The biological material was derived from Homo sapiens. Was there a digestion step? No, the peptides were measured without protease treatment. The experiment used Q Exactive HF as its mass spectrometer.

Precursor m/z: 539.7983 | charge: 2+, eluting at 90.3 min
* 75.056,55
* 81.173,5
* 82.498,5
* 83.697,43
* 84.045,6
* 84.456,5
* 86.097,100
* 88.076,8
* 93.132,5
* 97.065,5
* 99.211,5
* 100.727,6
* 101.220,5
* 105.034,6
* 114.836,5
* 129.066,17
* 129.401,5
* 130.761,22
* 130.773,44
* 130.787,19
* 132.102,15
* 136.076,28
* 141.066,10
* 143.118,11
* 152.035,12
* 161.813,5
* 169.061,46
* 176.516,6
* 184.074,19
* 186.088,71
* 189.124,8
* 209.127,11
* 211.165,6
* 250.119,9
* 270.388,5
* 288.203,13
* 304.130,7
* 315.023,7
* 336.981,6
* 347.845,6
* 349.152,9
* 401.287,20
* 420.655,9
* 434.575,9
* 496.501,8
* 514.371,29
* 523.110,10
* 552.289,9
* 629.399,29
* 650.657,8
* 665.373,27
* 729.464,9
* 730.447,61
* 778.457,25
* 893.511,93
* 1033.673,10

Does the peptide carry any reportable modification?
Modifications to report: none.

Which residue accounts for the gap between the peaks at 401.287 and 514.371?
Between the peaks lies a gap of 113.084, matching leucine or isoleucine (L/I), for which the residue mass is 113.084.

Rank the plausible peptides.
GQYTDLLRL
Confidence: 0.99

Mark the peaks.
* 84.045 = Q-17 immonium
* 86.097 = L/I immonium
* 132.102 = y1
* 136.076 = Y immonium
* 169.061 = b2-17
* 186.088 = b2
* 288.203 = y2
* 349.152 = b3
* 401.287 = y3
* 514.371 = y4
* 629.399 = y5
* 730.447 = y6
* 893.511 = y7

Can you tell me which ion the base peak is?
You are looking at L/I immonium at m/z 86.097, which corresponds to the immonium ion of leucine or isoleucine.

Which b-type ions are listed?
b2 and b3.

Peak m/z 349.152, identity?
At m/z 349.152 the ion is b3, which denotes the first 3 residues (GQY), charge 1+.